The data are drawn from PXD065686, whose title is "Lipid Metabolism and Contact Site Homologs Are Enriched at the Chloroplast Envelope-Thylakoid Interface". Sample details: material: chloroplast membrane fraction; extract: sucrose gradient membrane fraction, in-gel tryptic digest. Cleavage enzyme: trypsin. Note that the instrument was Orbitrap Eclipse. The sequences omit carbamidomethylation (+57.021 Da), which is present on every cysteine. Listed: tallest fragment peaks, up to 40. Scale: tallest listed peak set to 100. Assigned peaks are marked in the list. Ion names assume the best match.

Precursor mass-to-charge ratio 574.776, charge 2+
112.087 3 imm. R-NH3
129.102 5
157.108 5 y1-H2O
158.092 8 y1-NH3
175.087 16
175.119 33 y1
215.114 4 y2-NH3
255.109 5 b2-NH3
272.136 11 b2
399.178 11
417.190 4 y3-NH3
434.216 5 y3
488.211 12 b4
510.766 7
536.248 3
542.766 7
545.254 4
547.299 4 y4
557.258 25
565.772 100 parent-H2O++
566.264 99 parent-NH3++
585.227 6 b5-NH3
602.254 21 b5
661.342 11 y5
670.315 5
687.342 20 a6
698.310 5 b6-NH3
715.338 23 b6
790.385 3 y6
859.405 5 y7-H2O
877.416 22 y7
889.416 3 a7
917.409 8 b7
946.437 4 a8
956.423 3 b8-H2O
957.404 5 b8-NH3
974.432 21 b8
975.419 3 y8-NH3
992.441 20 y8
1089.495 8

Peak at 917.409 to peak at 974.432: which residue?
They sit 57.023 apart, and that matches glycine (G) (residue mass 57.021).

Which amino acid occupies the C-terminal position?
It is arginine (R).

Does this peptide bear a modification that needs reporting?
Yes, as follows: oxidation on W7.

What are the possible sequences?
RDSENLW[+15.9949]GR (90%)

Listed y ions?
y1, y3, y4, y5, y6, y7 and y8.

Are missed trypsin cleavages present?
Total missed: 1 (after R1).